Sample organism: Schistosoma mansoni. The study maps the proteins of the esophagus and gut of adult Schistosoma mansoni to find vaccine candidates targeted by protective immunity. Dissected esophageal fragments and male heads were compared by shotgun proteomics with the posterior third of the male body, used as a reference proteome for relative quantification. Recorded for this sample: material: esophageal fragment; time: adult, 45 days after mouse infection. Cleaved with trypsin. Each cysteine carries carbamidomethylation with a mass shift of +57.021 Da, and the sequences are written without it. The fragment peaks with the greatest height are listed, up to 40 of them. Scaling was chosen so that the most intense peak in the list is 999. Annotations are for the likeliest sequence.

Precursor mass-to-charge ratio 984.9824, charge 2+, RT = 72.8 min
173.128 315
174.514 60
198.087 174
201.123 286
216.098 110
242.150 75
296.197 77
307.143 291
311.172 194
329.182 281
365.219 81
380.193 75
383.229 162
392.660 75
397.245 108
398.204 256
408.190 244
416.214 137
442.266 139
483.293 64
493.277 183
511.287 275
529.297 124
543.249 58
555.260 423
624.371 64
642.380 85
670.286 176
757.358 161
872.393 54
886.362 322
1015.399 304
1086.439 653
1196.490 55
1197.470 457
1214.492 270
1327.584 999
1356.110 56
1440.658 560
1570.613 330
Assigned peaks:
y2 +CK 307.143
y3 +T 408.190
y4 +F 555.260
y5 +D 670.286
y7 +SE 886.362
y8 +E 1015.399
y9 +A 1086.439
y10 +Q 1214.492
y11 +L 1327.584
y12 +I 1440.658
b2 +SL 201.123
b3 +Q 329.182
b4 +S 416.214
b5 +L 529.297
b6 +I 642.380
y10-H2O 1196.490
y10-NH3 1197.470
b3-H2O 311.172
b4-H2O 398.204
b5-H2O 511.287
b6-H2O 624.371
a2 173.128
int QS-H2O 198.087
int QS 216.098
int LQ 242.150
int LQSL 442.266
Peptide: SLQSLILQAESEDFTCK 0.99
Molecular formula: C84H137N21O31S
Calculated mass: 1967.9510 Da
Precursor error: -0.4 ppm
Matched intensity: 82%
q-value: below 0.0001
Source protein: Signal recognition particle subunit SRP68 (G4VPU6)
Organism: Schistosoma mansoni
Order not shown by the fragments: S1-L2, S11-E12, C16-K17